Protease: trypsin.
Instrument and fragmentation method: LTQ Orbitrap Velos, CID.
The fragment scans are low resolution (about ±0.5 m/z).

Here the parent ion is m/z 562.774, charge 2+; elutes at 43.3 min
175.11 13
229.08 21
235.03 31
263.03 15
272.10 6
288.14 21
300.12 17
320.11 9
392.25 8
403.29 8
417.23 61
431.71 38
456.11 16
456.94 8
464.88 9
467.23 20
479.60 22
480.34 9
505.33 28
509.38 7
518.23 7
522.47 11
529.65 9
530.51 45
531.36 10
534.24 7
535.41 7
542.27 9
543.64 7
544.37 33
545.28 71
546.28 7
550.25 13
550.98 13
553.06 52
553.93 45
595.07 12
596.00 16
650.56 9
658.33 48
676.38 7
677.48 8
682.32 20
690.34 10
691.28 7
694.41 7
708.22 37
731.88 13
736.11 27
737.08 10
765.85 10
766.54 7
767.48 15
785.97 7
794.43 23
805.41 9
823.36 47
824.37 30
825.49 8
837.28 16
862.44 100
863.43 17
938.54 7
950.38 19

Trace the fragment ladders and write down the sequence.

The precursor has m/z 562.774 and charge 2+, which gives a neutral mass of 1123.533 Da.

Starting from water plus a proton (19.018), the y series reads from the C-terminus:
y1 175.11: +156.09 = R
y2 288.14: +113.03 = L/I
y3 417.23: +129.09 = E
y5 658.33: +241.10 = a gap (could be K/Q + L/I, in either order)
y6 805.41: +147.08 = a gap consistent with F, or M(+15.99)
y7 862.44: +57.03 = G
Gap between the last y ion and the whole peptide (MH+): 262.10 = a gap (could be D + F, or D + M(+15.99), or M + M, or V + Y, in either order)

b ions, from the N-terminus, starting at a proton (1.007):
b2 263.03: +262.02 = a gap (could be D + F, or D + M(+15.99), or M + M, or V + Y, in either order)
b3 320.11: +57.08 = G
b4 467.23: +147.12 = a gap consistent with F, or M(+15.99)
b5 595.07: +127.84 = K/Q
b6 708.22: +113.15 = L/I
b7 837.28: +129.06 = E
b8 950.38: +113.10 = L/I
From the last b ion to the whole peptide (MH+ - H2O): 156.15 = R

Together the steps give <262.02>G<147.12>(K/Q)LELR, with each open stretch written as its mass. Read L as L or I.

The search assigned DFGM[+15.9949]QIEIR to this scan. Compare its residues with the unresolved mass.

- DF: calculated 262.095, observed 262.02
- M[+15.9949]: calculated 147.035, observed 147.12
Calculated mass 1123.533 Da; observed 1123.533 Da.

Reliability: 0.99
Matched peaks:
m/z 175.11: y1
m/z 288.14: y2
m/z 417.23: y3
m/z 658.33: y5
m/z 805.41: y6
m/z 403.29: y6^2+
m/z 862.44: y7
m/z 431.71: y7^2+
m/z 505.33: y8^2+
m/z 263.03: b2
m/z 320.11: b3
m/z 467.23: b4
m/z 595.07: b5
m/z 708.22: b6
m/z 837.28: b7
m/z 950.38: b8
m/z 690.34: b6-18
m/z 235.03: a2
m/z 863.43: y7 iso1